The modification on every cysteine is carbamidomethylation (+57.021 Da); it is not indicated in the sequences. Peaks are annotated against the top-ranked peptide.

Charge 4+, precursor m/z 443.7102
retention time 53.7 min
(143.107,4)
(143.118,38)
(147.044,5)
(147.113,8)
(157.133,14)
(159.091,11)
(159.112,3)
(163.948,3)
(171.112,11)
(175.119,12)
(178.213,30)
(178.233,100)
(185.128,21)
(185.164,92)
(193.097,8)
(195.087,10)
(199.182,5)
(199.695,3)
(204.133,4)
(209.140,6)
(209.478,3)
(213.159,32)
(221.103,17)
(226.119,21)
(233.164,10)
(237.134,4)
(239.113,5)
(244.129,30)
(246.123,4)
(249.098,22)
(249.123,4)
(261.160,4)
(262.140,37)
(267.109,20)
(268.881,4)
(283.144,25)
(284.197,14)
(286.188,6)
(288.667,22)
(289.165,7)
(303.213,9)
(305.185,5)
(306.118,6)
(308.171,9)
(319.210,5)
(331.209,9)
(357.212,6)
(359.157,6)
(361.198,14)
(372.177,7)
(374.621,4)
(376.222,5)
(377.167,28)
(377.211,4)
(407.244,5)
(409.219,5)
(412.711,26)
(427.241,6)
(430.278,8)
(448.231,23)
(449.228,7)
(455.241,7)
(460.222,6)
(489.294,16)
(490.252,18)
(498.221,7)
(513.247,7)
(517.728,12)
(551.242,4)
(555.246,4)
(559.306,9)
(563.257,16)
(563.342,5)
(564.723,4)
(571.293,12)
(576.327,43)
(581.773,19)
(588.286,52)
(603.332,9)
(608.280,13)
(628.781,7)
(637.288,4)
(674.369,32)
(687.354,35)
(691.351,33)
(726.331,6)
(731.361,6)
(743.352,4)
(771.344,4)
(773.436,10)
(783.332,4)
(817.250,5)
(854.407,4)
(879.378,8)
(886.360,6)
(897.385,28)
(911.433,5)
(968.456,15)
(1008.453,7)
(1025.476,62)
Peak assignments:
- y1 +K, 147.113
- y2 +R, 303.213
- y3 +W, 489.294
- y4 +S, 576.327
- y4(2+), 288.667
- y5 +D, 691.351
- y6 +Y, 854.407
- y7 +G, 911.433
- y8 +G, 968.456
- y9 +G, 1025.476
- y9(2+), 513.247
- y10(2+) +H, 581.773
- y2-NH3, 286.188
- y4-NH3, 559.306
- y9-NH3, 1008.453
- y11-H2O(2+), 637.288
- a2, 283.144
- immonium W, 159.091
Putative peptide: FYGIEHGGGYDSWRK (0.99)
Calculated mass: 1770.8114 Da
Error: +0.2 ppm
Share of listed intensity explained: 21%
Precursor neutral mass: 1770.812 Da

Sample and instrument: Material from Arabidopsis thaliana was analysed. Recorded for this sample: strain: Col-0; method: IP-MS, 140 min gradient, Orbitrap. The protease used was trypsin. Fragmentation type: HCD.